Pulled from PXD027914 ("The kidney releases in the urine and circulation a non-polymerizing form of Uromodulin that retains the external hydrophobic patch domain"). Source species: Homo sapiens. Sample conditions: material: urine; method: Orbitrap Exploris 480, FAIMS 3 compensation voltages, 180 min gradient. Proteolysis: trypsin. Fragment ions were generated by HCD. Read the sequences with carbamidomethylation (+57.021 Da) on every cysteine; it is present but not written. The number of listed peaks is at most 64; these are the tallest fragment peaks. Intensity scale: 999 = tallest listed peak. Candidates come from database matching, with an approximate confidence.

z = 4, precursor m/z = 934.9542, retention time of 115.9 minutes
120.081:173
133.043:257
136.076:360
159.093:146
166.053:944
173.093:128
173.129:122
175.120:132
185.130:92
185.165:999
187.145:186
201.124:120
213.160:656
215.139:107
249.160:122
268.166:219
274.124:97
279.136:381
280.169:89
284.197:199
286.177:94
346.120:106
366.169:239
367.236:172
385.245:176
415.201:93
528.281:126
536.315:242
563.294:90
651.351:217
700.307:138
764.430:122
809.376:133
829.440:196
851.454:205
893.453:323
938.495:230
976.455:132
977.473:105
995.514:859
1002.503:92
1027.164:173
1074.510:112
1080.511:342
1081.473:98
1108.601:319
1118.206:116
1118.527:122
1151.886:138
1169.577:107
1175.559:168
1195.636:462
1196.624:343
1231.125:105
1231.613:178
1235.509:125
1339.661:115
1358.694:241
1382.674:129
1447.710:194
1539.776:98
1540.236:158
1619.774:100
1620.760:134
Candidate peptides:
#1 VLATLCGQ(deam)ESTDTERAPGKDTFYSLGSSLDITFR [0.80]
#2 VLATLCGQESTDTER(cit)APGKDTFYSLGSSLDITFR [0.05]
#3 none of these [0.15]
Positional isomers that this scan does not fully resolve.
Source protein: Mannan-binding lectin serine protease 2 (MASP2, O00187)
Residues: 85-118
Protein's organism: Homo sapiens
Assigned peaks (first sequence):
ion	m/z
immonium F	120.081
immonium C(cam)	133.043
immonium Y	136.076
int AT	173.093
int SL-CO	173.129
y1+	175.120
int LA	185.130
a2+	185.165
int TL-CO	187.145
int SL	201.124
b2+	213.160
int TL	215.139
int LAT-H2O	268.166
int LC	274.124
b3+	284.197
int LAT	286.177
b4-H2O+	367.236
b4+	385.245
y4+	536.315
y5+	651.351
y6+	764.430
y7+	851.454
y8+	938.495
y9+	995.514
y18++	1002.503
y28+++	1027.164
y29+++	1080.511
y10+	1108.601
y30+++	1118.206
y31+++	1151.886
y32+++	1175.559
y11+	1195.636
y22++	1231.125
y12+	1358.694
y25++	1382.674
y28++	1540.236